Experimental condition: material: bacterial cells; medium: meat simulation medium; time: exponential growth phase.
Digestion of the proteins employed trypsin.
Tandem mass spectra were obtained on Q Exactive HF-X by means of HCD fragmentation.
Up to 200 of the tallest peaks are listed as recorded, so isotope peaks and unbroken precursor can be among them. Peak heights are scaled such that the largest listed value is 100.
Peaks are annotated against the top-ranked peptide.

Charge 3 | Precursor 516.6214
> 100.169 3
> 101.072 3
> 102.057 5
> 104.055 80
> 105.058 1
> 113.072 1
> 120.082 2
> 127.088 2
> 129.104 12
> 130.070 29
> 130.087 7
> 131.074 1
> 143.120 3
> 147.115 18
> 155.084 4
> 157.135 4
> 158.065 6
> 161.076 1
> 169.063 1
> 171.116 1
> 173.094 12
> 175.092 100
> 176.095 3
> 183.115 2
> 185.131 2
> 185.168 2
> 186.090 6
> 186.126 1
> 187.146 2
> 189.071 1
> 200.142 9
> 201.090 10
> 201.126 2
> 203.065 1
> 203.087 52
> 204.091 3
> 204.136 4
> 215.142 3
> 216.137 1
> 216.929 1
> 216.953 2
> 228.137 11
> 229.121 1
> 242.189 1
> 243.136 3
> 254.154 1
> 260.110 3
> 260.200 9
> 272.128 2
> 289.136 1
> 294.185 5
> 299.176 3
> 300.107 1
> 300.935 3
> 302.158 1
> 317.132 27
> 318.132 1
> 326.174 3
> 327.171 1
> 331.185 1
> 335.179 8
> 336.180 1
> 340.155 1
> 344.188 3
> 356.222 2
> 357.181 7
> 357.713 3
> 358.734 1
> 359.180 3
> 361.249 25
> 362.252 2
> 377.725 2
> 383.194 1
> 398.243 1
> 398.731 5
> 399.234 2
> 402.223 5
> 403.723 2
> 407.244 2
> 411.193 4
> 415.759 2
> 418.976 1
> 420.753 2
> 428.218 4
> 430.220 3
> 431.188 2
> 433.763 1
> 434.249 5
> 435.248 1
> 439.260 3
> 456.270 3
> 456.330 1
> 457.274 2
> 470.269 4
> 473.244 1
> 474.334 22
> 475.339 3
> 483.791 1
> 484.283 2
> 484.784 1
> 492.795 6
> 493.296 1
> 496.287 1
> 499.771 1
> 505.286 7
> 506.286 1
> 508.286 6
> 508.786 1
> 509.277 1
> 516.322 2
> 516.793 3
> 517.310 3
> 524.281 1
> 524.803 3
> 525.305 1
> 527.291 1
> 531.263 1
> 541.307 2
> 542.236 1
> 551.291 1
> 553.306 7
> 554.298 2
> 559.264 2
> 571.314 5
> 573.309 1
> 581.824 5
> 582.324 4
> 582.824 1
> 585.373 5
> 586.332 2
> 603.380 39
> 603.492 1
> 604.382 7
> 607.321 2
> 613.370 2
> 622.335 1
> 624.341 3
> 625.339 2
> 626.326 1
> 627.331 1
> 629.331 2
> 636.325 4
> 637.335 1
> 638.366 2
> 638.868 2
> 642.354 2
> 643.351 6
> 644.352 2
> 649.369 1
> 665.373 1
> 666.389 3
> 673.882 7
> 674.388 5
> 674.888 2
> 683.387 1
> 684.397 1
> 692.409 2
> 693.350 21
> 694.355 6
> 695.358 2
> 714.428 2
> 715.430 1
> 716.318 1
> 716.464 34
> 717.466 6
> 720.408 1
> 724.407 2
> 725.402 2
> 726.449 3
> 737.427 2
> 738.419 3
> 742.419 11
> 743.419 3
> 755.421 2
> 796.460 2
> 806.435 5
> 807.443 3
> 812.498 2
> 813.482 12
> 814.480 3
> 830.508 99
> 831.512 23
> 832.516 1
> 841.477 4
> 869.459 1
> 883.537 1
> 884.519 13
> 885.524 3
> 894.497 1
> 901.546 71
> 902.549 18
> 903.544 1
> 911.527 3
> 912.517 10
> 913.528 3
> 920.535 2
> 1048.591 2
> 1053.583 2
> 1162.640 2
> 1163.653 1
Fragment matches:
* 147.115 = y1 +K
* 204.136 = y2 +G
* 335.179 = y3 +M
* 434.249 = y4 +V
* 505.286 = y5 +A
* 636.325 = y6 +M
* 693.350 = y7 +G
* 806.435 = y8 +I
* 403.723 = y8²⁺
* 402.223 = y12³⁺
* 216.137 = b2 +SK
* 473.244 = b4 +QE
* 586.332 = b5 +I
* 643.351 = b6 +G
* 742.419 = b7 +V
* 912.517 = b9 +IG
* 129.104 = y1-H2O
* 130.087 = y1-NH3
* 186.126 = y2-H2O
* 327.171 = b3-NH3
* 626.326 = b6-NH3
* 724.407 = b7-H2O
* 714.428 = a7
* 101.072 = imm. Q
* 102.057 = imm. E
* 104.055 = imm. M
* 105.058 = imm. M 13C
* 336.180 = y3 13C
* 435.248 = y4 13C
* 506.286 = y5 13C
* 644.352 = b6 13C
* 694.355 = y7 13C
* 695.358 = y7 13C2
* 715.430 = a7 13C
* 743.419 = b7 13C
* 807.443 = y8 13C
* 913.528 = b9 13C
Best hit: SKQEIGVIGMAVMGK
Match confidence: confident, 99%
Alternatives: none
Chemical formula: C66H118N18O20S2 | Intensity explained: 21%
Likely also present: MANLEITLK [z=2] - b2 203.087, y2 260.200, b3 317.132, y3 361.249, b4 430.220, y4 474.334, b5 559.264, y5 603.380, y6 716.464, y7 830.508, y8 901.546